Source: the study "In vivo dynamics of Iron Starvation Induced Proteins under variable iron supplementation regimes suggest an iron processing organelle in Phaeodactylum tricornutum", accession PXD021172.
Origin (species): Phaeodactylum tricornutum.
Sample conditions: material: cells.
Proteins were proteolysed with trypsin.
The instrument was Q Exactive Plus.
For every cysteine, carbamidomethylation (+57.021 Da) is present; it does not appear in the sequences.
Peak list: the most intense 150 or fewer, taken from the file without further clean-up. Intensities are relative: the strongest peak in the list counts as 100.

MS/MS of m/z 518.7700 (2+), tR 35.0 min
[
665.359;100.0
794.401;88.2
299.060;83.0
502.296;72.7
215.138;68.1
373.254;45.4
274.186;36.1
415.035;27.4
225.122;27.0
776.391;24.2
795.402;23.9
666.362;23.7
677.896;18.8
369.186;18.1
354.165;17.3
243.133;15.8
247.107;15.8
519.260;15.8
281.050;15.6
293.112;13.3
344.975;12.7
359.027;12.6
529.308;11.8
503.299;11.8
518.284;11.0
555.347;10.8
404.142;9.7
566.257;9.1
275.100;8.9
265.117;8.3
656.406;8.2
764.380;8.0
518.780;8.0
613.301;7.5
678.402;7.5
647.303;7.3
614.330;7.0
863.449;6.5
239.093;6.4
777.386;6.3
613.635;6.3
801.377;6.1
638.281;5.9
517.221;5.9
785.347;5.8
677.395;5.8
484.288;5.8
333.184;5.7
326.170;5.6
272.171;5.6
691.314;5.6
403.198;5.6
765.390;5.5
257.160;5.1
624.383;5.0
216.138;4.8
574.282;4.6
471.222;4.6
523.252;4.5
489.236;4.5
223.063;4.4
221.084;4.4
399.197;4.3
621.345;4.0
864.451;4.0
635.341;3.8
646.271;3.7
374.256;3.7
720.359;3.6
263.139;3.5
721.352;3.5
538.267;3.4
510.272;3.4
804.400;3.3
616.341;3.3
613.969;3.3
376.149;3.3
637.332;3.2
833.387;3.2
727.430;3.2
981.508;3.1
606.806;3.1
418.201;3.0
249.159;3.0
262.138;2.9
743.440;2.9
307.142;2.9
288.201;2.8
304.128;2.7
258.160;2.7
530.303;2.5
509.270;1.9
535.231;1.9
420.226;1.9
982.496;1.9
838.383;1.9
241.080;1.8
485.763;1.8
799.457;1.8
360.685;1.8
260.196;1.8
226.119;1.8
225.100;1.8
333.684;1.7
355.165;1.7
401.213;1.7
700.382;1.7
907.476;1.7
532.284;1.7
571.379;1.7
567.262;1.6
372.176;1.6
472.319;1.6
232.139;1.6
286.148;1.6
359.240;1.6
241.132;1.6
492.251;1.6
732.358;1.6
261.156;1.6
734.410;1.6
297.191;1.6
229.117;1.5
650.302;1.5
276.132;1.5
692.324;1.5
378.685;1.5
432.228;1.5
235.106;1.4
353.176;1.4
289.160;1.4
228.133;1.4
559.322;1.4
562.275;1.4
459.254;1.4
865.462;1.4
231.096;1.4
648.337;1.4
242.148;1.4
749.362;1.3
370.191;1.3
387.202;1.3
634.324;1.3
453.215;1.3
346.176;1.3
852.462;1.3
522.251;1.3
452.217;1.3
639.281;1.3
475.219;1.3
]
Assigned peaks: a2 = 215.138, b2-H2O = 225.122, int EV = 229.117, b2 = 243.133, y2-NH3 = 257.160, int EY-CO = 265.117, y2 = 274.186, int EY-H2O = 275.100, int EY = 293.112, y5++ = 333.184, y5++ iso1 = 333.684, b3-H2O = 354.165, b3-H2O iso1 = 355.165, b3 = 372.176, y3 = 373.254, y3 iso1 = 374.256, y4-H2O = 484.288, y4 = 502.296, y4 iso1 = 503.299, b5-H2O = 646.271, y5-NH3 = 648.337, y5 = 665.359, y5 iso1 = 666.362, y6-H2O = 776.391, y6 = 794.401, y6 iso1 = 795.402, y7 = 907.476
Peptide: ELEYEVVR
Certainty: 0.99
Calculated mass: 1035.5237 Da
Mass error: +1.7 ppm
Matched intensity: 50%
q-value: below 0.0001
Organism: Phaeodactylum tricornutum
Measured neutral mass: 1035.525 Da
Stretches of unproven order: V7-R8